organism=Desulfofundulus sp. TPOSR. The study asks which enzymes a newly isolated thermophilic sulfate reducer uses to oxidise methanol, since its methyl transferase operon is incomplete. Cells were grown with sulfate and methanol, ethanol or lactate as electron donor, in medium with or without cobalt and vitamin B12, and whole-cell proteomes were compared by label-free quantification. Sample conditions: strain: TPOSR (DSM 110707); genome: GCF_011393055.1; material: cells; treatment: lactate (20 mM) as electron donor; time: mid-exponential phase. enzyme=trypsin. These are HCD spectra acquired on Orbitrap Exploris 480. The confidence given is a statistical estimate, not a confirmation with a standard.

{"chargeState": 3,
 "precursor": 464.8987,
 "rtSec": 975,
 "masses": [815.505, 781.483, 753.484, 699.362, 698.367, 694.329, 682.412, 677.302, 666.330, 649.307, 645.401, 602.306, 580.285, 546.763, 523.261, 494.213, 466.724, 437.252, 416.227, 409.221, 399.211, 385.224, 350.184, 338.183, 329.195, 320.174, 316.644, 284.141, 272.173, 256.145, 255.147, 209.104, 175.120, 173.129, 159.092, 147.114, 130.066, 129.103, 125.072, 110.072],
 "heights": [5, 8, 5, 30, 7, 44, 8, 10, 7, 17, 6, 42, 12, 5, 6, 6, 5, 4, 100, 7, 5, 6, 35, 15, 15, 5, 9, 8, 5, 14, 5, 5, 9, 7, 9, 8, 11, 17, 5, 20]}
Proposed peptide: SLHANGNPWSGPR
Estimated confidence: 99%
Mods: none
Elemental formula: C60H89N21O18
Calculated mass: 1391.6694 Da
Precursor mass error: +3.5 ppm
Matched intensity: 75%
Backbone bonds with an ion: 10 of 12
Neutral mass: 1391.674 Da
Specificity: one end was not made by the enzyme
Fragment matches: y4 (416.227), b7 (694.329), y5 (602.306), y6++ (350.184), y6 (699.362), immonium H (110.072), y3 (329.195), b3 (338.183), int. PW-CO (256.145), b6 (580.285), b7-NH3 (677.302), immonium W (159.092), y1 (175.120), int. PW (284.141), b4 (409.221), a7 (666.330), a2 (173.129), b5 (523.261), b3-H2O (320.174), y2-NH3 (255.147), y2 (272.173), int. HA (209.104)